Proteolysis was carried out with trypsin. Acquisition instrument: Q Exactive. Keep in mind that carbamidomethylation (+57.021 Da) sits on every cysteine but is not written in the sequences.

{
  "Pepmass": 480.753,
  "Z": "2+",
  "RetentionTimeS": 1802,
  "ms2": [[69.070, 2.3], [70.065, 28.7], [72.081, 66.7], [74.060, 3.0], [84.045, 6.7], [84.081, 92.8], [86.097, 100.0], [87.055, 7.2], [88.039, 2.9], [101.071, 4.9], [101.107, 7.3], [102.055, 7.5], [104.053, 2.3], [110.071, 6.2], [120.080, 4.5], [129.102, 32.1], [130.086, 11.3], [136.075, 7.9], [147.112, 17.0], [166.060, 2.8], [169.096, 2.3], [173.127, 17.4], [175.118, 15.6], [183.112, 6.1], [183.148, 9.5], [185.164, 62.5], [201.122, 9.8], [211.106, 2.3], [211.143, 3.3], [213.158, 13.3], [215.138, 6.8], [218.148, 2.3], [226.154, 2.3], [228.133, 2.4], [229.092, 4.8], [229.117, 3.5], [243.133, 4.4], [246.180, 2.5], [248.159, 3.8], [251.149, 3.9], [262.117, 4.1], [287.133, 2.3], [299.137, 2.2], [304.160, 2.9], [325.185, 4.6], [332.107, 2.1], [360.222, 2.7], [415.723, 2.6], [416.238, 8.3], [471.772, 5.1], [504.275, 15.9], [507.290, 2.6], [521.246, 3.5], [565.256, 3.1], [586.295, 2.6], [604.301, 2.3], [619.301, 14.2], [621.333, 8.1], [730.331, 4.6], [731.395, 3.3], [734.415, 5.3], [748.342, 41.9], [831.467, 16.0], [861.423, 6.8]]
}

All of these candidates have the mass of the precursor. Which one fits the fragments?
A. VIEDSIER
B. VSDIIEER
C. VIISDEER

Candidate A, VIEDSIER.

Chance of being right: 0.99
Ion assignments: y1 175.118, y2 304.160, y4 504.275, y5 619.301, y6 748.342, y7 861.423, b2 213.158, y2-NH3 287.133, y6-H2O 730.331, a2 185.164, int(SI-CO) 173.127, int(SI-H2O) 183.112, int(SI) 201.122, int(IE-CO) 215.138, int(IE) 243.133, int(EDS) 332.107, imm. V 72.081, imm. E-H2O 84.045, imm. L/I 86.097, imm. D 88.039, imm. E 102.055